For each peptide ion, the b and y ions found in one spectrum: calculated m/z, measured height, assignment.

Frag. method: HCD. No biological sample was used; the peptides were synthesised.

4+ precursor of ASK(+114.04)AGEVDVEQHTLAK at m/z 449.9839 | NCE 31
147.113 : 350 "y1"
159.076 : 250 "b2"
218.150 : 270 "y2"
236.629 : 20 "b4²⁺"
285.174 : 10 "y5²⁺"
329.661 : 40 "b6²⁺"
331.234 : 110 "y3"
349.203 : 50 "y6²⁺"
380.540 : 30 "y10³⁺"
401.214 : 200 "b3"
413.725 : 230 "y7²⁺"
432.282 : 220 "y4"
463.259 : 430 "y8²⁺"
466.240 : 20 "y13³⁺"
472.251 : 90 "b4"
520.772 : 999 "y9²⁺"
527.262 : 20 "b14³⁺"
529.273 : 80 "b5"
546.953 : 30 "y14³⁺"
569.341 : 310 "y5"
570.306 : 350 "y10²⁺"
575.964 : 40 "y15³⁺"
634.828 : 30 "y11²⁺"
658.315 : 360 "b6"
663.338 : 200 "y12²⁺"
697.399 : 280 "y6"
698.857 : 200 "y13²⁺"
826.442 : 519 "y7"
872.411 : 20 "b8"
925.510 : 140 "y8"
1040.537 : 160 "y9"
1139.605 : 20 "y10"

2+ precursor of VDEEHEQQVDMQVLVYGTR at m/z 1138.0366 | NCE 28
175.119 : 45 "y1"
333.188 : 409 "y3"
496.251 : 726 "y4"
595.320 : 409 "y5"
610.247 : 409 "b5"
708.404 : 409 "y6"
739.289 : 726 "b6"
807.472 : 272 "y7"
867.348 : 409 "b7"
901.946 : 999 "y15²⁺"
935.531 : 136 "y8"
966.468 : 227 "y16²⁺"
995.406 : 500 "b8"
1030.989 : 726 "y17²⁺"
1066.571 : 500 "y9"
1094.475 : 500 "b9"
1181.598 : 726 "y10"
1209.502 : 318 "b10"
1280.667 : 454 "y11"
1340.542 : 45 "b11"
1408.725 : 318 "y12"
1536.784 : 318 "y13"
1567.669 : 136 "b13"
1665.827 : 227 "y14"

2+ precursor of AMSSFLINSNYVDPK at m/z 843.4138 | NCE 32
147.113 : 60 "y1"
203.085 : 260 "b2"
244.166 : 999 "y2"
290.117 : 100 "b3"
359.193 : 180 "y3"
377.149 : 20 "b4"
458.261 : 70 "y4"
524.217 : 60 "b5"
525.267 : 10 "y9²⁺"
621.324 : 60 "y5"
637.301 : 80 "b6"
735.367 : 70 "y6"
750.385 : 20 "b7"
822.399 : 130 "y7"
936.442 : 450 "y8"
1049.526 : 390 "y9"
1162.610 : 220 "y10"
1309.679 : 70 "y11"
1396.711 : 40 "y12"
1483.743 : 50 "y13"

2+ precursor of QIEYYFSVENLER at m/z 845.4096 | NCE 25
175.119 : 100 "y1"
242.150 : 300 "b2"
304.162 : 70 "y2"
371.193 : 300 "b3"
417.246 : 50 "y3"
497.254 : 10 "y8²⁺"
531.289 : 170 "y4"
534.256 : 130 "b4"
578.785 : 20 "y9²⁺"
660.331 : 350 "y5"
697.319 : 90 "b5"
759.400 : 220 "y6"
844.388 : 50 "b6"
846.432 : 839 "y7"
931.420 : 20 "b7"
993.500 : 999 "y8"
1156.563 : 679 "y9"
1319.627 : 430 "y10"
1448.669 : 619 "y11"
1561.753 : 20 "y12"

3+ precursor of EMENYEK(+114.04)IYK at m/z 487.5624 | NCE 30
147.113 : 789 "y1"
261.090 : 110 "b2"
310.176 : 999 "y2"
333.203 : 100 "y4²⁺"
390.133 : 70 "b3"
423.260 : 529 "y3"
479.256 : 320 "y6²⁺"
504.176 : 50 "b4"
536.277 : 130 "y7²⁺"
600.798 : 50 "y8²⁺"
665.398 : 609 "y4"
667.239 : 50 "b5"
794.441 : 460 "y5"
957.504 : 220 "y6"
1071.547 : 40 "y7"

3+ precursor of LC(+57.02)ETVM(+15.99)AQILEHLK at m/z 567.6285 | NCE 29
147.113 : 210 "y1"
260.197 : 140 "y2"
274.122 : 490 "b2"
320.195 : 40 "y5²⁺"
376.737 : 80 "y6²⁺"
397.256 : 360 "y3"
403.165 : 90 "b3"
440.766 : 20 "y7²⁺"
476.285 : 60 "y8²⁺"
504.212 : 120 "b4"
526.298 : 420 "y4"
549.802 : 290 "y9²⁺"
599.337 : 200 "y10²⁺"
603.281 : 310 "b5"
639.382 : 999 "y5"
649.860 : 310 "y11²⁺"
714.382 : 629 "y12²⁺"
750.316 : 220 "b6"
752.466 : 909 "y6"
794.397 : 789 "y13²⁺"
880.525 : 320 "y7"
949.412 : 100 "b8"
951.562 : 450 "y8"
1062.496 : 30 "b9"
1098.598 : 290 "y9"
1197.666 : 80 "y10"
1298.714 : 40 "y11"

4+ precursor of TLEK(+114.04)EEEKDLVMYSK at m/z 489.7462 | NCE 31
147.113 : 200 "y1"
199.108 : 50 "y3²⁺"
215.139 : 400 "b2"
234.145 : 509 "y2"
264.628 : 80 "y4²⁺"
314.162 : 20 "y5²⁺"
344.182 : 50 "b3"
397.208 : 599 "y3"
406.195 : 10 "b9³⁺"
492.265 : 40 "y8²⁺"
528.249 : 999 "y4"
538.268 : 30 "y12³⁺"
551.275 : 30 "b8²⁺"
556.786 : 60 "y9²⁺"
581.282 : 60 "y13³⁺"
586.320 : 40 "b4"
608.788 : 390 "b9²⁺"
618.977 : 30 "y14³⁺"
621.308 : 40 "y10²⁺"
627.317 : 180 "y5"
665.330 : 190 "b10²⁺"
685.829 : 100 "y11²⁺"
714.864 : 30 "b11²⁺"
715.362 : 60 "b5"
740.401 : 50 "y6"
806.898 : 30 "y12²⁺"
844.405 : 20 "b6"
855.428 : 100 "y7"
973.447 : 20 "b7"
983.523 : 20 "y8"
1216.569 : 80 "b9"
1329.653 : 30 "b10"

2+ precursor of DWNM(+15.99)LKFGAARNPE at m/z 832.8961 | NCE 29
148.060 : 55 "y1"
245.113 : 361 "y2"
302.114 : 278 "b2"
359.156 : 55 "y3"
416.156 : 333 "b3"
495.262 : 55 "y9²⁺"
515.257 : 111 "y4"
563.192 : 389 "b4"
586.294 : 194 "y5"
625.322 : 139 "y11²⁺"
653.822 : 55 "b11²⁺"
657.331 : 111 "y6"
676.276 : 83 "b5"
682.343 : 278 "y12²⁺"
710.843 : 278 "b12²⁺"
714.353 : 666 "y7"
759.370 : 55 "b13²⁺"
775.383 : 389 "y13²⁺"
804.371 : 28 "b6"
861.421 : 999 "y8"
951.439 : 55 "b7"
989.516 : 472 "y9"
1102.600 : 194 "y10"
1249.636 : 28 "y11"

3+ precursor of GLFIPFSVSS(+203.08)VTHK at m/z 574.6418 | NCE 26
147.113 : 20 "y1"
171.113 : 270 "b2"
318.181 : 999 "b3"
385.219 : 40 "y3"
431.265 : 150 "b4"
646.330 : 839 "y10²⁺"
702.872 : 220 "y11²⁺"
774.399 : 20 "y5"
776.406 : 120 "y12²⁺"
861.431 : 30 "y6"
1047.532 : 30 "y8"
1291.653 : 60 "y10"

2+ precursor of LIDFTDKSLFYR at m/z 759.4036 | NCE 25
175.119 : 80 "y1"
227.175 : 190 "b2"
338.182 : 50 "y2"
342.202 : 290 "b3"
485.251 : 80 "y3"
489.271 : 50 "b4"
515.272 : 50 "y8²⁺"
588.806 : 470 "y9²⁺"
590.318 : 40 "b5"
598.335 : 70 "y4"
646.320 : 999 "y10²⁺"
685.367 : 260 "y5"
702.862 : 320 "y11²⁺"
705.345 : 110 "b6"
813.462 : 260 "y6"
833.440 : 50 "b7"
920.472 : 30 "b8"
928.489 : 210 "y7"
1029.536 : 260 "y8"
1033.556 : 30 "b9"
1176.605 : 120 "y9"
1180.625 : 20 "b10"
1291.632 : 420 "y10"
1343.688 : 20 "b11"

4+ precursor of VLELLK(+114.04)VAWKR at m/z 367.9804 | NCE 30
175.119 : 350 "y1"
213.160 : 250 "b2"
245.150 : 70 "y3²⁺"
280.669 : 100 "y4²⁺"
303.214 : 260 "y2"
330.203 : 120 "y5²⁺"
342.202 : 170 "b3"
451.272 : 460 "y6²⁺"
455.292 : 80 "b7²⁺"
489.293 : 490 "y3"
507.814 : 470 "y7²⁺"
560.330 : 999 "y4"
564.356 : 290 "y8²⁺"
568.370 : 40 "b5"
628.877 : 190 "y9²⁺"
659.399 : 959 "y5"
901.537 : 230 "y6"
1014.621 : 70 "y7"